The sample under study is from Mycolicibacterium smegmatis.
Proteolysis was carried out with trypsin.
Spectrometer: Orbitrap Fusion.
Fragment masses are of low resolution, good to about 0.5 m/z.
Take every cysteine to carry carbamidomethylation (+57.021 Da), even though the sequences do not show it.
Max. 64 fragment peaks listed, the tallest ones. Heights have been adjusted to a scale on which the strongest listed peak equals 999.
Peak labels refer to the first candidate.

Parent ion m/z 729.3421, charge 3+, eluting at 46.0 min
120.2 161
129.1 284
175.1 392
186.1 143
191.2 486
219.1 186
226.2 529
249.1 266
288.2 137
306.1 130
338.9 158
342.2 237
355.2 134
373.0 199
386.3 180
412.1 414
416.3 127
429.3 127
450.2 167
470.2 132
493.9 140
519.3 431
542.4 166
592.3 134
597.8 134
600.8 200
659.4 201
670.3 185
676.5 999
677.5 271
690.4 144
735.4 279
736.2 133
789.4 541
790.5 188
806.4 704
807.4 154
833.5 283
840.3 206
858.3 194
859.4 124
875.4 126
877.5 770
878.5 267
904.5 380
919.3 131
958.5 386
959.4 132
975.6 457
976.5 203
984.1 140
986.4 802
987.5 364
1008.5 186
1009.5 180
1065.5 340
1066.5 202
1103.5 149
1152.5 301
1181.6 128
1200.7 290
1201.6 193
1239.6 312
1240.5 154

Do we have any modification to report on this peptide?
No.

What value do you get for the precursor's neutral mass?
M = (m/z − 1.00728) × 3 = 2185.004 Da.

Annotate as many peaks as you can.
175.1	y1
450.2	y3
676.5	y5
338.9	y5 2+
789.4	y6
904.5	y7
975.6	y8
1103.5	y9
1200.7	y10
600.8	y10 2+
670.3	b6
386.3	b7 2+
858.3	b8
986.4	b9
493.9	b9 2+
542.4	b10 2+
659.4	y5-NH3
1065.5	b10-H2O
690.4	b13-H2O 2+
958.5	y8-NH3 or a9
120.2	immonium F
677.5	y5 iso1
790.5	y6 iso1
859.4	b8 iso1
976.5	y8 iso1
987.5	b9 iso1
1066.5	b10-H2O iso1
1201.6	y10 iso1

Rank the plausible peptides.
* PADRDDTSQPQADIPEQFR (firm, 99%)

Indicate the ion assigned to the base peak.
Identity of m/z 676.5: y5 - the last 5 residues (PEQFR), charge 1+.

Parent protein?
Lysine--tRNA ligase (lysS1, I7FU37), residues 14 to 32 (other genes whose proteins hold it: 1).

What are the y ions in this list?
y1, y3, y5, y6, y7, y8, y9 and y10.